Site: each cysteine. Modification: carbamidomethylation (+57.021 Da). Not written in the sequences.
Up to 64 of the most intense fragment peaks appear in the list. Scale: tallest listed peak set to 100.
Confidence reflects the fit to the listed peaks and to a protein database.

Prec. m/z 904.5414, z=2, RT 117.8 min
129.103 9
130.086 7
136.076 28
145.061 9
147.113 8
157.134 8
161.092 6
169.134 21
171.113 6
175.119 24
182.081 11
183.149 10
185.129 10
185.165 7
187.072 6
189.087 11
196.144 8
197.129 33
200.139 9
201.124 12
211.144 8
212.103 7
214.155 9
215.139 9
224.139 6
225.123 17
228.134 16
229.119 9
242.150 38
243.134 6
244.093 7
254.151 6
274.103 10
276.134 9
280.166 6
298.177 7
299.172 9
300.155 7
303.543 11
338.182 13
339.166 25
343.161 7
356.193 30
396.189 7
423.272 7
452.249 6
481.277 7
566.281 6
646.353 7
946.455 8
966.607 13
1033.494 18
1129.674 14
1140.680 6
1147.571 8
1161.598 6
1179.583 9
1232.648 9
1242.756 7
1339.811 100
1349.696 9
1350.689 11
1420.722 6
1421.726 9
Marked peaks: 175.12 (y1 +R) | 966.61 (y10) | 1129.67 (y11 +Y) | 1242.76 (y12 +I) | 1339.81 (y13 +P) | 242.15 (b2 +QL) | 356.19 (b3 +N) | 224.14 (b2-H2O) | 225.12 (b2-NH3) | 338.18 (b3-H2O) | 339.17 (b3-NH3) | 452.25 (b4-NH3) | 214.16 (a2) | 157.13 (LA-CO internal) | 171.11 (LG internal) | 183.15 (IP-CO internal) | 185.13 (LA internal) | 200.14 (LN-CO internal) | 211.14 (IP internal) | 212.10 (GGP internal) | 228.13 (LN internal) | 136.08 (Imm-Y)
Best match: QLNIPIYGGPLALGLIR
Estimated confidence: good
Other candidates: none found
Modifications: none
Precursor mass error: -2.1 ppm
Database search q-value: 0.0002
Protein match: Ribonuclease J 1 (rnj1, Q99V09)
Protein positions: 89-105
Taxon: Staphylococcus aureus

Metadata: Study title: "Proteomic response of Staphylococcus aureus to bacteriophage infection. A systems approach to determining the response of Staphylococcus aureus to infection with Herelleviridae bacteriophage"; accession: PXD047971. Species sampled: Staphylococcus aureus. Sample details: strain: SA191REV (sequence type 239); material: cells; medium: LB. Enzyme: trypsin. For these measurements the instrument was Q Exactive HF.